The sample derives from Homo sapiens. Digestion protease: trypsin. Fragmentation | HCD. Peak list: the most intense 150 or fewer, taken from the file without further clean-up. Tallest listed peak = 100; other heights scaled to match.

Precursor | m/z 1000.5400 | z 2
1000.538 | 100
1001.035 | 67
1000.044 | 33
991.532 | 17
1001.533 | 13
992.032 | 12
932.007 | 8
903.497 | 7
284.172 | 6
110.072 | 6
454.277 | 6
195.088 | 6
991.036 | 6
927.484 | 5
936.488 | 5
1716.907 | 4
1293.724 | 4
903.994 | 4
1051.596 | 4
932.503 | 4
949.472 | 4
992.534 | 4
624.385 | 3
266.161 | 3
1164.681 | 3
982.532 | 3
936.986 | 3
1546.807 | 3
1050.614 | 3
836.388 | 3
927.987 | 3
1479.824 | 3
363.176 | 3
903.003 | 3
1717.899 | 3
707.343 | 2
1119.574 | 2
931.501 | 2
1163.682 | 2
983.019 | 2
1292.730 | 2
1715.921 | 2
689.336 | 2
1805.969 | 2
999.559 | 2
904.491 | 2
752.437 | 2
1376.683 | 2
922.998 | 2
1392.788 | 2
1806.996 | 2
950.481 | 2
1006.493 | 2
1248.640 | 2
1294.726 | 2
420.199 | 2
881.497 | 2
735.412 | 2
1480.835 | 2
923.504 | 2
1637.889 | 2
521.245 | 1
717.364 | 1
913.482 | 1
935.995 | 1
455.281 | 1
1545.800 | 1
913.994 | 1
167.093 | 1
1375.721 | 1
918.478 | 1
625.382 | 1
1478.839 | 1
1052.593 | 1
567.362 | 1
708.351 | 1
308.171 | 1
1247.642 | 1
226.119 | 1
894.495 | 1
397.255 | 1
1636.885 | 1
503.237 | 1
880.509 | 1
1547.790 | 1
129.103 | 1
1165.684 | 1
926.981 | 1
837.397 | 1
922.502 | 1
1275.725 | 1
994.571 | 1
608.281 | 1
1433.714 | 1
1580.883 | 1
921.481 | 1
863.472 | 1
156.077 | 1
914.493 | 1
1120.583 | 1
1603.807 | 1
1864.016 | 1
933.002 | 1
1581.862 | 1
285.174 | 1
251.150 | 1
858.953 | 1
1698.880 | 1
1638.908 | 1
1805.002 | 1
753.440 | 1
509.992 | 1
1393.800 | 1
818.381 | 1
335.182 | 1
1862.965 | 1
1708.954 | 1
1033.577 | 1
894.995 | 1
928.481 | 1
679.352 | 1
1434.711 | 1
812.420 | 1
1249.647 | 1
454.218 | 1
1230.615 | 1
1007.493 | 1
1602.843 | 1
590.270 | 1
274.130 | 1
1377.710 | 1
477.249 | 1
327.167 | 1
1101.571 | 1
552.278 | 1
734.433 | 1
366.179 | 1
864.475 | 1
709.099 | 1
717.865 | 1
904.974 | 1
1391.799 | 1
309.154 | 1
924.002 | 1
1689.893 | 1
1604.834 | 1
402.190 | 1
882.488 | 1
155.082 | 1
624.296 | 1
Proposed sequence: HGPAGTSVELGLQ(deam)QGIGLHK - 90%
Mods: deamidation on Q13 | Chemical formula: C87H142N26O28 | Theoretical neutral mass: 1999.0487 Da | Matched intensity: 79% | Bonds covered: 19 of 19 | Organism: Homo sapiens | Measured neutral mass: 1999.065 Da
Peak assignments: 110.072 immonium H, 129.103 y1-H2O, 155.082 int. GP, 167.093 a2, 195.088 b2, 226.119 int. GPA, 251.150 int. LH, 266.161 y2-H2O, 274.130 b3-H2O, 284.172 y2, 285.174 y2 13C, 308.171 int. GLH, 327.167 int. PAGT, 335.182 a4, 363.176 b4, 397.255 y3, 402.190 b5-H2O, 420.199 b5, 454.277 y4, 455.281 y4 13C, 503.237 b6-H2O, 521.245 b6, 567.362 y5, 590.270 b7-H2O, 608.281 b7, 624.385 y6, 679.352 a8, 689.336 b8-H2O, 707.343 b8, 708.351 b8 13C, 717.364 b15^2+, 717.865 b15^2+ 13C, 735.412 y7-NH3, 752.437 y7, 753.440 y7 13C, 818.381 b9-H2O, 836.388 b9, 837.397 b9 13C, 858.953 b18^2+, 881.497 y8, 894.495 y18-H2O^2+, 894.995 y18-H2O^2+ 13C, 903.497 y18^2+, 903.994 y18^2+ 13C, 904.491 y18^2+ 13C2, 918.478 b19-H2O^2+, 921.481 a10, 922.998 y19-H2O^2+, 923.504 y19-H2O^2+ 13C, 924.002 y19-H2O^2+ 13C2, 927.484 b19^2+, 927.987 b19^2+ 13C, 928.481 b19^2+ 13C2, 932.007 y19^2+, 932.503 y19^2+ 13C, 933.002 y19^2+ 13C2, 949.472 b10, 950.481 b10 13C, 991.532 precursor-H2O^2+, 992.032 precursor-H2O^2+ 13C, 992.534 precursor-H2O^2+ 13C2, 994.571 y9, 1000.538 precursor^2+, 1001.035 precursor^2+ 13C, 1001.533 precursor^2+ 13C2, 1006.493 b11, 1007.493 b11 13C, 1051.596 y10, 1052.593 y10 13C, 1101.571 b12-H2O, 1119.574 b12, 1120.583 b12 13C, 1164.681 y11, 1165.684 y11 13C, 1230.615 b13-H2O, 1248.640 b13, 1249.647 b13 13C, 1275.725 y12-H2O, 1293.724 y12, 1294.726 y12 13C, 1376.683 b14, 1392.788 y13, 1393.800 y13 13C, 1433.714 b15, 1434.711 b15 13C, 1479.824 y14, 1480.835 y14 13C, 1546.807 b16, 1580.883 y15, 1603.807 b17, 1637.889 y16, 1698.880 b18-H2O, 1708.954 y17, 1716.907 b18, 1717.899 b18 13C, 1805.969 y18, 1862.965 y19